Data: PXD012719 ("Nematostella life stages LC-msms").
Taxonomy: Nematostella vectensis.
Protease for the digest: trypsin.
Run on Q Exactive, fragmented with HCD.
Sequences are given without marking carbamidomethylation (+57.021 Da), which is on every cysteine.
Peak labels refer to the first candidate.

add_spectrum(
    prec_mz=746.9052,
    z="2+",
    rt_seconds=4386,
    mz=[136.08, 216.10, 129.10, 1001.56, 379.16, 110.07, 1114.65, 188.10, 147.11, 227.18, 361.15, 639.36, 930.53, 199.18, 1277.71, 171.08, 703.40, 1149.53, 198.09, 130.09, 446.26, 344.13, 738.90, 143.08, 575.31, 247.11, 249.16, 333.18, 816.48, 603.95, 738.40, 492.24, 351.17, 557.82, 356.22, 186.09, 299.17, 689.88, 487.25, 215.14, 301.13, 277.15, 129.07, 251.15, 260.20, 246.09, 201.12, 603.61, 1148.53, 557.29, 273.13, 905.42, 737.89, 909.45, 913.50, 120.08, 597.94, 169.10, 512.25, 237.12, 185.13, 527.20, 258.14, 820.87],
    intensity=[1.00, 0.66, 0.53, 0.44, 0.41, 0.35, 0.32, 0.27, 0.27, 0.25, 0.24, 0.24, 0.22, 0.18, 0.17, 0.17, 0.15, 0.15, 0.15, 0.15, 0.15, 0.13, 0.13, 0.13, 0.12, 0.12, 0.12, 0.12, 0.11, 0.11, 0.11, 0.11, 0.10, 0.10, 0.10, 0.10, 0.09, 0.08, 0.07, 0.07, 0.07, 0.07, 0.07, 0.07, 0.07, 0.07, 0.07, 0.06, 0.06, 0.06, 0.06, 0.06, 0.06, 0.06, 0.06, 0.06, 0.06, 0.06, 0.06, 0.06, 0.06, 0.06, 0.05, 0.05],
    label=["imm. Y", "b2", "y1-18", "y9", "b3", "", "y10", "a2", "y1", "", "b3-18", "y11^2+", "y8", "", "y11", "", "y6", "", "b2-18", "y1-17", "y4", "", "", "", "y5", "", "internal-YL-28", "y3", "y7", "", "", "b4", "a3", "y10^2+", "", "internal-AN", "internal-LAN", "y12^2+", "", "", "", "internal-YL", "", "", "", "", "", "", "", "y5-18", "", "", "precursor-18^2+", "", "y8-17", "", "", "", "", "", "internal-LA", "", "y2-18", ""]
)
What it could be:
1. NTYLANLKELGEK 0.99
Calculated mass: 1491.7933 Da; Error: +1.7 ppm; Intensity explained: 68%; Bonds covered: 11 of 12; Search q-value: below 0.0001; Source protein: protein disulfide-isomerase (NEMVEDRAFT_v1g117546, A7SGL1); Position in protein: 302-314; Order not fixed by the main ion series: G11-E12